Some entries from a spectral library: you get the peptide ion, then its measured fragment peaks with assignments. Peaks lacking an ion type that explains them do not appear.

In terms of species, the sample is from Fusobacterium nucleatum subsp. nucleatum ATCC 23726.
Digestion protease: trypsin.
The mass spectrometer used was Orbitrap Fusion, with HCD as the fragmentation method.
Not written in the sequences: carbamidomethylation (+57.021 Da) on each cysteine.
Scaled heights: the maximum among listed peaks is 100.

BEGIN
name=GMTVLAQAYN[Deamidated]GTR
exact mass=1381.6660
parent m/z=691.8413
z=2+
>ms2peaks
peak_mz:136.076 intensity:4.43 ion:imm(Y), peak_mz:161.074 intensity:13.26 ion:a2, peak_mz:173.129 intensity:17.43 ion:TV-CO internal, peak_mz:175.119 intensity:15.05 ion:y1, peak_mz:183.113 intensity:5.13 ion:TV-H2O internal,
peak_mz:185.165 intensity:5.81 ion:VL-CO internal, peak_mz:189.069 intensity:18.27 ion:b2, peak_mz:200.103 intensity:5.06 ion:AQ internal, peak_mz:201.124 intensity:29.28 ion:TV internal, peak_mz:213.160 intensity:4.98 ion:VL internal,
peak_mz:272.107 intensity:59.63 ion:b3-H2O, peak_mz:290.118 intensity:35.93 ion:b3, peak_mz:313.188 intensity:4.15 ion:LAQ internal, peak_mz:333.189 intensity:100.00 ion:y3, peak_mz:371.175 intensity:23.14 ion:b4-H2O,
peak_mz:430.206 intensity:6.84 ion:y4-H2O, peak_mz:431.189 intensity:8.06 ion:y4-NH3, peak_mz:448.216 intensity:36.76 ion:y4, peak_mz:594.254 intensity:4.38 ion:y5-NH3, peak_mz:611.280 intensity:22.52 ion:y5,
peak_mz:682.317 intensity:28.45 ion:y6, peak_mz:792.366 intensity:6.09 ion:y7-H2O, peak_mz:793.352 intensity:9.77 ion:y7-NH3, peak_mz:810.376 intensity:34.84 ion:y7, peak_mz:881.413 intensity:77.03 ion:y8,
peak_mz:994.497 intensity:57.25 ion:y9, peak_mz:1093.565 intensity:8.67 ion:y10, peak_mz:1194.612 intensity:4.64 ion:y11
END
Confidence in the match: 99%

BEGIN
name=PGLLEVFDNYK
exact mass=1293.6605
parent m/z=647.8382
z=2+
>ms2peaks
peak_mz:120.081 intensity:23.71 ion:imm(F), peak_mz:127.087 intensity:10.89 ion:a2, peak_mz:129.102 intensity:25.51 ion:y1-H2O, peak_mz:130.086 intensity:15.25 ion:y1-NH3, peak_mz:136.076 intensity:100.00 ion:imm(Y),
peak_mz:143.118 intensity:12.08 ion:GL-CO internal, peak_mz:147.113 intensity:26.68 ion:y1, peak_mz:155.082 intensity:87.45 ion:b2, peak_mz:171.113 intensity:6.06 ion:GL internal, peak_mz:199.181 intensity:8.52 ion:LL-CO internal,
peak_mz:201.124 intensity:15.76 ion:EV-CO internal, peak_mz:215.139 intensity:8.67 ion:LE-CO internal, peak_mz:227.176 intensity:4.89 ion:LL internal, peak_mz:229.119 intensity:6.18 ion:EV internal, peak_mz:230.077 intensity:5.38 ion:DN internal,
peak_mz:240.171 intensity:11.25 ion:a3, peak_mz:243.134 intensity:13.77 ion:LE internal, peak_mz:263.103 intensity:5.28 ion:FD internal, peak_mz:268.166 intensity:64.55 ion:b3, peak_mz:284.197 intensity:4.14 ion:GLL internal,
peak_mz:310.177 intensity:13.13 ion:y2, peak_mz:342.203 intensity:5.12 ion:LEV internal, peak_mz:353.255 intensity:12.45 ion:a4, peak_mz:362.172 intensity:3.91 ion:VFD internal, peak_mz:377.146 intensity:10.27 ion:FDN internal,
peak_mz:381.250 intensity:7.86 ion:b4, peak_mz:407.193 intensity:8.37 ion:y3-NH3, peak_mz:413.240 intensity:4.38 ion:GLLE internal, peak_mz:424.220 intensity:23.05 ion:y3, peak_mz:482.298 intensity:4.53 ion:a5,
peak_mz:510.292 intensity:10.35 ion:b5, peak_mz:522.220 intensity:5.36 ion:y4-NH3, peak_mz:539.247 intensity:16.32 ion:y4, peak_mz:609.359 intensity:4.33 ion:b6, peak_mz:669.289 intensity:4.73 ion:y5-NH3,
peak_mz:686.315 intensity:26.12 ion:y5, peak_mz:785.383 intensity:19.26 ion:y6, peak_mz:896.417 intensity:6.80 ion:y7-H2O, peak_mz:914.425 intensity:22.34 ion:y7, peak_mz:1027.508 intensity:16.19 ion:y8,
peak_mz:1140.591 intensity:5.06 ion:y9, peak_mz:1197.613 intensity:11.36 ion:y10
END
Confidence in the match: 99%